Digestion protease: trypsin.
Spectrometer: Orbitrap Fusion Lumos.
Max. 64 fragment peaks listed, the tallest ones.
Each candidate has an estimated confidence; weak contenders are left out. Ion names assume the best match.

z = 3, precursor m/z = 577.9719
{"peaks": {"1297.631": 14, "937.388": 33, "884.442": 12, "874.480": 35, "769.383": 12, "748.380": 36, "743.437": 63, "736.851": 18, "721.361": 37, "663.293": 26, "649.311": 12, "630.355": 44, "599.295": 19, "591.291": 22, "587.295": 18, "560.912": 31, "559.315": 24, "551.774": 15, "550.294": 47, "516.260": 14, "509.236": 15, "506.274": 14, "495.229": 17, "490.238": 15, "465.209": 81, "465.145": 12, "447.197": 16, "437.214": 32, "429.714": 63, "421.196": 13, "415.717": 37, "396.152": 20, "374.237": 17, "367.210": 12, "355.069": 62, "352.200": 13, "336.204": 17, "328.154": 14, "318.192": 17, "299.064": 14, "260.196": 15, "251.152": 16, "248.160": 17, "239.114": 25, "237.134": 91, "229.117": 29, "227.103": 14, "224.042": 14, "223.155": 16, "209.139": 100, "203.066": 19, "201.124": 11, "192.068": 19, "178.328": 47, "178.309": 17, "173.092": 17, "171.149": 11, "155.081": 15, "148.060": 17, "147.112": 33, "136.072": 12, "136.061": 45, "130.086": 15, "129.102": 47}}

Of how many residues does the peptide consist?
The peptide is 16 residues long.

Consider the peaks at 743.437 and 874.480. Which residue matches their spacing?
Observed difference: 131.043. Matching residue: methionine (M). Residue mass: 131.040.

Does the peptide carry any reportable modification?
No.

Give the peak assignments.
147.112: y1+ +K
260.196: y2+ +L
374.237: y3+ +N
559.315: y5+ +GQ
630.355: y6+ +A
743.437: y7+ +L
874.480: y8+ +M
506.274: y9++ +H
1297.631: y12+ +DGN
649.311: y12++
748.380: y14++ +VV
237.134: b2+ +HV
336.204: b3+ +V
550.294: b5+ +VD
721.361: b7+ +GN
429.714: b8++ +H
495.229: b9++ +M
551.774: b10++ +L
587.295: b11++ +A
736.851: b14++ +GQN
129.102: y1-H2O+
130.086: y1-NH3+
318.192: b3-H2O+
421.196: b8-NH3++
209.139: a2+

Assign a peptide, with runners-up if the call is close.
HVVVDGNHMLAGQNLK
Est. probability: 99%

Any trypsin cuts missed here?
The peptide contains none.

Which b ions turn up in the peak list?
b2, b3, b5, b7, b8, b9, b10, b11 and b14.